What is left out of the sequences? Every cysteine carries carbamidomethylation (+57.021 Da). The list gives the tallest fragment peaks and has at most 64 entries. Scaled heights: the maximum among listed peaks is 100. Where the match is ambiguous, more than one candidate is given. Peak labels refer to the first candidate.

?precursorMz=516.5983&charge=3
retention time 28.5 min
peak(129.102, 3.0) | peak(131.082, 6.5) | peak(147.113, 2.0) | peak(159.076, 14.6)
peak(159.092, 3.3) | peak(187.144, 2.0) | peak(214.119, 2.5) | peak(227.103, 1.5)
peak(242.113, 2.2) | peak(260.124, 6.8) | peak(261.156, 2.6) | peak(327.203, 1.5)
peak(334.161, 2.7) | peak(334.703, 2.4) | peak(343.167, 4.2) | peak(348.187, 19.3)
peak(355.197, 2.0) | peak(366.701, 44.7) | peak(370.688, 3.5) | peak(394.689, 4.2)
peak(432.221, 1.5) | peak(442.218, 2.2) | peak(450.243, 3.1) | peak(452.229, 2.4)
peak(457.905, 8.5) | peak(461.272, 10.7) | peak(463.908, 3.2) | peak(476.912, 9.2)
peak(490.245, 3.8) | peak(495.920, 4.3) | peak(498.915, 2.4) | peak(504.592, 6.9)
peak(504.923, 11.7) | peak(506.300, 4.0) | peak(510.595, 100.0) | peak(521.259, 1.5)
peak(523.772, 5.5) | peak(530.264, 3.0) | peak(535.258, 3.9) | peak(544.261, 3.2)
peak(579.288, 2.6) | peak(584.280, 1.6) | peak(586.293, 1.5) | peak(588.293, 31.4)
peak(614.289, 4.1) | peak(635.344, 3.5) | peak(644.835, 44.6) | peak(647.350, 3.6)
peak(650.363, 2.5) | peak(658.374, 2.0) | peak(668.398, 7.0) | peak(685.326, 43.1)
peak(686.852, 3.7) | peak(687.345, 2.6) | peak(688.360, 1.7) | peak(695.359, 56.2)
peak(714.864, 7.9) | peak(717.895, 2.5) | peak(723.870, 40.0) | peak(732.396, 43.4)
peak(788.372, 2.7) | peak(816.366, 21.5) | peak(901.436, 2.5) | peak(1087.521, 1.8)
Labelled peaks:
147.113 → y1
261.156 → y3
131.082 → y3++
348.187 → y4
461.272 → y5
647.350 → y6
523.772 → y9++
588.293 → y10++
644.835 → y11++
695.359 → y12++
463.908 → y12+++
723.870 → y13++
159.076 → b2
260.124 → b3
901.436 → b8
1087.521 → b9
544.261 → b9++
129.102 → y1-H2O
579.288 → y10-H2O++
686.852 → y12-NH3++
714.864 → y13-H2O++
242.113 → b3-H2O
355.197 → b4-H2O
442.218 → b8-H2O++
535.258 → b9-H2O++
510.595 → p-H2O+++
159.092 → imm(W)
Hits: {"TGTLERENWISGGK": "99%"}
Chemical formula: C66H106N20O23
Precursor mass error: -0.6 ppm
Intensity explained: 59%
Bonds covered: 10 of 13
Residues whose order the peaks leave open: R6-N8

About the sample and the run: Sample conditions: run type: standard. Fragmentation: HCD. Sample: chemically synthesised peptides.